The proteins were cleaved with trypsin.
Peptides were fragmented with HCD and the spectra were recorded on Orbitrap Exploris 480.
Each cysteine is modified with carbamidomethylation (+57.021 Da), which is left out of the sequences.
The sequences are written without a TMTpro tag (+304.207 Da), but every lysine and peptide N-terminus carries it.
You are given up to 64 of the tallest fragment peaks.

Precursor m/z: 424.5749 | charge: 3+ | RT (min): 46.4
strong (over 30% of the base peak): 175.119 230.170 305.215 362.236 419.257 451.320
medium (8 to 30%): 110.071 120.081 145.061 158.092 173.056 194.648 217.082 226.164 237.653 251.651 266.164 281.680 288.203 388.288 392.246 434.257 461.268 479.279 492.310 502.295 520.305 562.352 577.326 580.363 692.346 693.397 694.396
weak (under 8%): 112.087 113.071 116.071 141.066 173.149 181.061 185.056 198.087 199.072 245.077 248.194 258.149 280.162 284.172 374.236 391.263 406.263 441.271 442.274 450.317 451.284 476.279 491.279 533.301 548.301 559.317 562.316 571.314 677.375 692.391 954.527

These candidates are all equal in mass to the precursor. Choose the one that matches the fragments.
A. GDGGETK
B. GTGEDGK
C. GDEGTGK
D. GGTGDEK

D, GGTGDEK. The counts of b and y ions that match are 3 for A, 4 for B, 3 for C and 7 for D.

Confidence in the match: 0.99
Assignments: 451.320: y1; 305.215: tag ion; 419.257: b2; 362.236: b1; 520.305: b3; 577.326: b4; 562.352: y2-18; 502.295: b3-18; 492.310: a3; 580.363: y2; 281.680: y2-18^2+; 226.164: y1^2+; 559.317: b4-18; 391.263: a2; 677.375: y3-18